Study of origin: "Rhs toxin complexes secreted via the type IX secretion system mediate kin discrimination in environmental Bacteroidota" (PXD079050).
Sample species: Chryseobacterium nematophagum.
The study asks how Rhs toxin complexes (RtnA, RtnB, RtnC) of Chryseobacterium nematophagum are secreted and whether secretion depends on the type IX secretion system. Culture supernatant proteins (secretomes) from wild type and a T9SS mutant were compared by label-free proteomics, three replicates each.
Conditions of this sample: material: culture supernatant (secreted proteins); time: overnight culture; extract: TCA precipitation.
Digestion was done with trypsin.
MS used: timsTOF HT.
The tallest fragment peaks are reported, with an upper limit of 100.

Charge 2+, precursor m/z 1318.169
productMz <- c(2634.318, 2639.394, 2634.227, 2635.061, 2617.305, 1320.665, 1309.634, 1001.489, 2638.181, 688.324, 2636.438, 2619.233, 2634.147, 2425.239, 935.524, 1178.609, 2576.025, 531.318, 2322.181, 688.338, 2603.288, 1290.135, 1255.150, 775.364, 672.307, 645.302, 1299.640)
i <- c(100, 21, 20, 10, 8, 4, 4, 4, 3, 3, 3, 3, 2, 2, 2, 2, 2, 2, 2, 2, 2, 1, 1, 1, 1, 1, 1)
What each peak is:
* 531.318 = y5
* 935.524 = y9
* 1178.609 = y11 +EN
* 688.324 = b7
* 775.364 = b8 +S
* 1309.634 = parent-NH3^2
Likeliest peptide: SNISTNASNLNLDLENSGFLDAVVK
ID confidence: 60%
Other possibilities: anything else, probability 40%
Measured neutral mass: 2634.323 Da